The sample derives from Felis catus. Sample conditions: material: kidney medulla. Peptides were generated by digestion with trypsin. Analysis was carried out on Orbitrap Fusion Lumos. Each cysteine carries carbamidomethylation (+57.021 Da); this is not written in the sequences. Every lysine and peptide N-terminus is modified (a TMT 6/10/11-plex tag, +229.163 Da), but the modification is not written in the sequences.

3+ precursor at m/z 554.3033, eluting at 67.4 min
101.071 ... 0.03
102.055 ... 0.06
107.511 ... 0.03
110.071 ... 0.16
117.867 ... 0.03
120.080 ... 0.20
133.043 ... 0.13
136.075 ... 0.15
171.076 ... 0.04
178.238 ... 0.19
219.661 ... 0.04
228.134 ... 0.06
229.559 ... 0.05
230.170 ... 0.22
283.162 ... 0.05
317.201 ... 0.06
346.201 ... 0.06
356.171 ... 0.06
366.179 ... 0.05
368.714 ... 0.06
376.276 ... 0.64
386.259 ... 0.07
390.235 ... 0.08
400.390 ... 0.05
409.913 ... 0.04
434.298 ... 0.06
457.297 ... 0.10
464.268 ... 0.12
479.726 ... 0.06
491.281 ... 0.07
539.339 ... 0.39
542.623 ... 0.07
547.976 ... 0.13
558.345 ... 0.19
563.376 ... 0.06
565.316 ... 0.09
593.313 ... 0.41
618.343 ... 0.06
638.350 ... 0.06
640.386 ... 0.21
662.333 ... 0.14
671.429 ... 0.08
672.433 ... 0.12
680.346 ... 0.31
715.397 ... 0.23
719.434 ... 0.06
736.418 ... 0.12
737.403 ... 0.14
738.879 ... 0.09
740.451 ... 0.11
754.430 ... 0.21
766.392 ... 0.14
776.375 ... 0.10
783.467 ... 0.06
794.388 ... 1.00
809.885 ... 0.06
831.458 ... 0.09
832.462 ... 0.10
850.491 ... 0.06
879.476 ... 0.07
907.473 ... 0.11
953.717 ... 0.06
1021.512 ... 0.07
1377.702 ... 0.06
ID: SFESNLNTYK (prob. 99%)
Modified residues: only the fixed ones
Calculated mass: 1659.8874 Da
Error: +0.4 ppm
Share of listed intensity explained: 63%
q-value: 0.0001
Protein's organism: Felis catus
Neutral mass: 1659.888 Da
Stretches of unproven order: none
Matched peaks: 376.28 (y1), 539.34 (y2), 640.39 (y3), 754.43 (y4), 491.28 (y6++), 317.20 (b1), 464.27 (b2), 593.31 (b3), 680.35 (b4), 794.39 (b5), 907.47 (b6), 1021.51 (b7), 736.42 (y4-H2O), 737.40 (y4-NH3), 368.71 (y4-H2O++), 850.49 (y5-NH3), 662.33 (b4-H2O), 776.38 (b5-H2O), 565.32 (a3), 766.39 (a5), 879.48 (a6), 228.13 (internal-NL), 102.06 (Imm-E), 120.08 (Imm-F), 136.08 (Imm-Y), 230.17 (whole tag)